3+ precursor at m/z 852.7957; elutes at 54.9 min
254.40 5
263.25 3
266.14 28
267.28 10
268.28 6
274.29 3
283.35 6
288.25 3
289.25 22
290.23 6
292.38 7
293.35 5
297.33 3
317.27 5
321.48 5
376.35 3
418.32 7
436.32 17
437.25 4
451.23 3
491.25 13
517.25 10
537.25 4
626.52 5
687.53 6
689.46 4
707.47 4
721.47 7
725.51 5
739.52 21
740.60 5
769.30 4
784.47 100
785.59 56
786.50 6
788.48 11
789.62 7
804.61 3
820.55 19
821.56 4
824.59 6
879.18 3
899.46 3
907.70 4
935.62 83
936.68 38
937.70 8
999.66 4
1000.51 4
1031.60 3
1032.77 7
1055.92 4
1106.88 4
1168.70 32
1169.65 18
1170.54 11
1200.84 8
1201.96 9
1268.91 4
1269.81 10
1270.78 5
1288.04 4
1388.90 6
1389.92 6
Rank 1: (+304.21)-ADPSLFPPASTPSSLPGLEVNR
Match confidence: 0.90
Other candidates: none found
Calculated mass: 2555.3538 Da | Precursor mass error: +4.5 ppm | Explained intensity: 55% | Cleavages seen: 11 of 21 | Source protein: Protein transport protein sec16 (Sec16a, A0A8I5ZTA3) | Order not fixed by the main ion series: P3-L5, F6-P7, P8-A9, P12-L15, G17-L18, E19-V20, N21-R22
Assigned peaks: 784.47 (y7), 935.62 (b6 or b16^2), 785.59 (y7 13C), 1168.70 (y11), 289.25 (y2), 1169.65 (y11 13C), 491.25 (b2), 788.48 (b5), 1269.81 (y12), 517.25 (y4), 1200.84 (b9), 789.62 (b5 13C), 1032.77 (b7), 687.53 (y6), 1389.92 (b11 13C), 1388.90 (b11), 1270.78 (y12 13C), 376.35 (b1)

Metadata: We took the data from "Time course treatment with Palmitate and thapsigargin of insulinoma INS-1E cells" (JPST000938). The sample originates from Rattus rattus. The protease used was trypsin. Spectra were recorded on LTQ Orbitrap Velos using CID fragmentation. MS2 resolution: low (0.5 m/z tolerance).